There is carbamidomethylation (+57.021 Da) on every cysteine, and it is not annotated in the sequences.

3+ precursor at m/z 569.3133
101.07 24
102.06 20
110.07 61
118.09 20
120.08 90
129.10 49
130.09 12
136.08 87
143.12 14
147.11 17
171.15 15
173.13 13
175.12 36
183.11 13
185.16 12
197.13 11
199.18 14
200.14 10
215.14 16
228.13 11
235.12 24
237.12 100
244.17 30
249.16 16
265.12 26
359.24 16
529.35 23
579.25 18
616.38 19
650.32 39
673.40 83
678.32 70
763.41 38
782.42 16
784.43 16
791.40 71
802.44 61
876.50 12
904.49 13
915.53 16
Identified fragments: 102.06 immonium E, 136.08 immonium Y, 175.12 y1, 359.24 y3, 529.35 y5, 579.25 b5, 616.38 y6, 650.32 a6, 673.40 y7, 678.32 b6, 763.41 a7, 784.43 y8-H2O, 791.40 b7, 802.44 y8, 876.50 a8, 904.49 b8, 915.53 y9
Leading candidate: SRDYGVLLEGSGLALR [0.99]
Formula: C74H124N22O24 | Theoretical neutral mass: 1704.9159 Da | Precursor error: +1.3 ppm | Share of listed intensity explained: 51% | Source protein: Thioredoxin-dependent peroxide reductase, mitochondrial (PRDX3, P30048) | Residues whose order the peaks leave open: S1-G5, G12-L13, A14-L15

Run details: The biological source of the sample is Homo sapiens. Conditions of this sample: material: peripheral blood mononuclear cells; treatment: inflammatory stimulation plus dexamethasone; extract: cytoplasmic proteins. For these spectra the fragmentation method was HCD.